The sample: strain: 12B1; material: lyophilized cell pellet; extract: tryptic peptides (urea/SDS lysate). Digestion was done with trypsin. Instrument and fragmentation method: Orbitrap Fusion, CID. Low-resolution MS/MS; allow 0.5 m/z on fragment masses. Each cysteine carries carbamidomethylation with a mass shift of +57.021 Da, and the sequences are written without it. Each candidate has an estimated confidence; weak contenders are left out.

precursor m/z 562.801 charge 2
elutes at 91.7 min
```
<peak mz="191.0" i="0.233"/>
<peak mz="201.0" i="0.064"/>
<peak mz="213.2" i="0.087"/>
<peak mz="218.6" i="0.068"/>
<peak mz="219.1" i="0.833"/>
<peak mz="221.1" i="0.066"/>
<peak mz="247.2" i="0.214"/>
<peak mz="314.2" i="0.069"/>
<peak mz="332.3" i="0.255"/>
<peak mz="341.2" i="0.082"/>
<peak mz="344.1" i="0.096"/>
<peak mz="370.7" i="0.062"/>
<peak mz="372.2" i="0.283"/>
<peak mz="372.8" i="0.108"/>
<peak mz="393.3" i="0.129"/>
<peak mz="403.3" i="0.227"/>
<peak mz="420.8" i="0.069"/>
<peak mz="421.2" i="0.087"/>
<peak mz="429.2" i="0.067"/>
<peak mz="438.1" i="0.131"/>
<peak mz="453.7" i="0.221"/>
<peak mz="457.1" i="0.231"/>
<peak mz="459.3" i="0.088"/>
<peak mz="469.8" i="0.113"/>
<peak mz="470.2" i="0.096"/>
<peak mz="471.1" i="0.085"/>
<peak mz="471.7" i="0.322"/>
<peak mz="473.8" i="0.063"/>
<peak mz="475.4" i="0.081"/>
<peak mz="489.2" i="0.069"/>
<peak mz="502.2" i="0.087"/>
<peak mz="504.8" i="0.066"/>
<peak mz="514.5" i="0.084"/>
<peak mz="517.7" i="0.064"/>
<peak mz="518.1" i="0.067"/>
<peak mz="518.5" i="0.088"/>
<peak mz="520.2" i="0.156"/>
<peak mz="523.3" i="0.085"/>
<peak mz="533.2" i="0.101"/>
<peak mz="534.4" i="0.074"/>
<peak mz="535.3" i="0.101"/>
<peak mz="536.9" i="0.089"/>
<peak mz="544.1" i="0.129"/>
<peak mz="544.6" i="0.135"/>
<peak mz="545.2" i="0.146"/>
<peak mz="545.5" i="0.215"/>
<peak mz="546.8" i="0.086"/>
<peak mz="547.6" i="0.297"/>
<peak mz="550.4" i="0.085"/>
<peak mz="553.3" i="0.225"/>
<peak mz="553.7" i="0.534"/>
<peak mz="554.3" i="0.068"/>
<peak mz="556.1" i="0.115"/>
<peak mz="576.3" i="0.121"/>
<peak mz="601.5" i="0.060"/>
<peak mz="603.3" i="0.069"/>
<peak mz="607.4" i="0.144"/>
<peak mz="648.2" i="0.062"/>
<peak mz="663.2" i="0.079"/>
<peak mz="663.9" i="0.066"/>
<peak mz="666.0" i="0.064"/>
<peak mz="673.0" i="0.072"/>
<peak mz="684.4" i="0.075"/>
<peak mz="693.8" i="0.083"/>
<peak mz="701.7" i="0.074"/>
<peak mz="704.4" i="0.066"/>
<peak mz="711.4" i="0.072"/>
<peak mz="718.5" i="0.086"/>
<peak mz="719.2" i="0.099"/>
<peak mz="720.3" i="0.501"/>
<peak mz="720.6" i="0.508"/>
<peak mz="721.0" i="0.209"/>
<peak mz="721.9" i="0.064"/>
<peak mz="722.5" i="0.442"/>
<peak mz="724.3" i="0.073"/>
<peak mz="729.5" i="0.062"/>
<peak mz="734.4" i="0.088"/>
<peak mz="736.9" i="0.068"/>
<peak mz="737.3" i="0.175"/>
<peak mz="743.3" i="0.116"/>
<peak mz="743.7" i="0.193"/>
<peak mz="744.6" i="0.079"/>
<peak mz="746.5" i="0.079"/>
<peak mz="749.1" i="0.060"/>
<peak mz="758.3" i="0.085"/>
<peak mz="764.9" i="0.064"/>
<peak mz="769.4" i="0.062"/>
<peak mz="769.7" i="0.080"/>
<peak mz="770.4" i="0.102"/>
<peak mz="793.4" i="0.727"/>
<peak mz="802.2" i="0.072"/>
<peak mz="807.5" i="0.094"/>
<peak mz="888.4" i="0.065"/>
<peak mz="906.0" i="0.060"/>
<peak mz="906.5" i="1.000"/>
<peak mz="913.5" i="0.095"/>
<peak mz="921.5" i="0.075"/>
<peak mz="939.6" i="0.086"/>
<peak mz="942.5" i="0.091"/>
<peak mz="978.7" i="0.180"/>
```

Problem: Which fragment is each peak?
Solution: y3 393.3, y5 607.4, y6 722.5, y7 793.4, y8 906.5, b2 219.1, b3 332.3, b4 403.3, b9 978.7, b3-H2O 314.2, parent-H2O^2+ 553.7

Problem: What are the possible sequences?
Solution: SMLADTLFVK
Confidence in the match: 99%

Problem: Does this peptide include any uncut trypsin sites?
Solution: The peptide contains none.